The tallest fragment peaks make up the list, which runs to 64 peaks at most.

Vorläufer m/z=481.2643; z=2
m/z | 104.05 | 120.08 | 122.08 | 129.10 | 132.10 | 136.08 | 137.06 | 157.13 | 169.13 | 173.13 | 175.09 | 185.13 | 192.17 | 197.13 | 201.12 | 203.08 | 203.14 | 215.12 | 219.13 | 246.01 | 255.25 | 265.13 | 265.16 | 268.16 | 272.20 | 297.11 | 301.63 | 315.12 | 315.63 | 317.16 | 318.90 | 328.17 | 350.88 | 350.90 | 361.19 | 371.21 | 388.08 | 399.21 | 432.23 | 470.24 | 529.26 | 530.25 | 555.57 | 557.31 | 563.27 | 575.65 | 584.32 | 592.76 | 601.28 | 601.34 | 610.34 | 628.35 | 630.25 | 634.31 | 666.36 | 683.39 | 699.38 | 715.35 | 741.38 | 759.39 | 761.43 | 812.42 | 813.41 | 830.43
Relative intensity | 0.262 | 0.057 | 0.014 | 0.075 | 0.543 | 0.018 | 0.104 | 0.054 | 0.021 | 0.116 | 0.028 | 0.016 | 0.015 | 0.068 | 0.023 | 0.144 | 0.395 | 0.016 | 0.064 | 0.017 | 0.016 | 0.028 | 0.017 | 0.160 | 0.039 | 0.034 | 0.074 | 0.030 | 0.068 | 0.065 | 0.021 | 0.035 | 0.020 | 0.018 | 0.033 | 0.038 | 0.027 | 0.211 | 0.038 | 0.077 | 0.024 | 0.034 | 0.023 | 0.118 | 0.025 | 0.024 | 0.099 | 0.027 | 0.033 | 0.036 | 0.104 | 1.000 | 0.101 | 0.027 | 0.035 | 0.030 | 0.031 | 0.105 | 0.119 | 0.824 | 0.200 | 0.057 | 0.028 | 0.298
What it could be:
* KTMPVAMAL 98%
Formula: C42H76N10O11S2 | Mass error: +0.4 ppm | Explained intensity: 70% | Backbone bonds with an ion: 5 of 8 | Species: Homo sapiens | Neutral mass: 960.514 Da | Order not shown by the fragments: K1-M3, P4-V5
Ion assignments: {"628.35": "b6", "759.39": "b7", "132.10": "y1", "203.14": "y2", "830.43": "b8", "104.05": "Imm-M", "399.21": "int(MPVA)", "268.16": "int(PVA)", "203.08": "int(AM)", "741.38": "b7-H2O", "557.31": "b5", "610.34": "b6-H2O", "470.24": "int(PVAMA)", "197.13": "int(PV)", "812.42": "b8-H2O", "601.34": "y6", "328.17": "int(MPV)", "361.19": "b3", "175.09": "int(AM-CO)", "169.13": "int(PV-CO)", "185.13": "y2-H2O"}

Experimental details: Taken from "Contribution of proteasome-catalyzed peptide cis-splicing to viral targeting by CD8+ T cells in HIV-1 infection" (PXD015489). Derived from Homo sapiens. Sample conditions: strain: CD4.221 HLA-C*03:03 transfectant; material: B cell line cells; treatment: HIV-1 NL4-3 infection; extract: HLA class I-bound peptides (W6/32 immunoprecipitation). No protease step here; the peptides were measured undigested. The peptides were measured on Orbitrap Fusion Lumos.